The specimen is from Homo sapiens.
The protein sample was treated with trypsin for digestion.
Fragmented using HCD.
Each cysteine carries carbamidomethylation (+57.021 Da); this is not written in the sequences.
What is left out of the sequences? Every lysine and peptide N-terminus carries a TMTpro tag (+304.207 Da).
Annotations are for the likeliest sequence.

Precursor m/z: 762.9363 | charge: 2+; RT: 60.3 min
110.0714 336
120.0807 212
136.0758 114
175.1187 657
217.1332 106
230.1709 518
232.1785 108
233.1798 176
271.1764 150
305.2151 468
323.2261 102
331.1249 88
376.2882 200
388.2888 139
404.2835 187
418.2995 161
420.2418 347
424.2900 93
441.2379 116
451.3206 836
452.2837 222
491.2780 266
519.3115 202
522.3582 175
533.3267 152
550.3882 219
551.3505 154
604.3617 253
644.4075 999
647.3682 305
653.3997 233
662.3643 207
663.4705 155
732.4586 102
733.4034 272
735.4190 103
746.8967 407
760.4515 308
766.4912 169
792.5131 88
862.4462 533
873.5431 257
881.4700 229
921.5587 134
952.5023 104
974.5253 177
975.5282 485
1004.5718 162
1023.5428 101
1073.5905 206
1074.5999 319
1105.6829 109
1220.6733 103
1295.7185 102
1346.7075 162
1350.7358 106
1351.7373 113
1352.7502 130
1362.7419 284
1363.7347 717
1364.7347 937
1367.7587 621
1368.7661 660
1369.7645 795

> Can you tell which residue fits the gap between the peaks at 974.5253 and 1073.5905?
The observed gap, 99.0652, agrees with the residue mass of valine (V), 99.0684.

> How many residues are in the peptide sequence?
11 residues in total.

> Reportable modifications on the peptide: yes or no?
None to report.

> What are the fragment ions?
y1 +R at 175.1187 | y6 at 644.4075 | y9 +TND at 974.5253 | y10 +V at 1073.5905 | b1 +F at 452.2837 | b2 +V at 551.3505 | b5 +TND at 881.4700 | b6 +A at 952.5023 | b7 +A at 1023.5428 | y2-NH3 at 271.1764 | a1 at 424.2900 | F immonium at 120.0807 | cleaved tag at 305.2151

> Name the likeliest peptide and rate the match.
FVTNDAATILR - 0.99

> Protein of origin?
T-complex protein 1 subunit theta (CCT8, P50990), residues 64 to 74.

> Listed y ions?
y1, y6, y9 and y10.

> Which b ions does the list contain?
b1, b2, b5, b6 and b7.

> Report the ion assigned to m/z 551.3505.
The ion b2 gives the peak at m/z 551.3505; it corresponds to the first 2 residues (FV), charge 1+.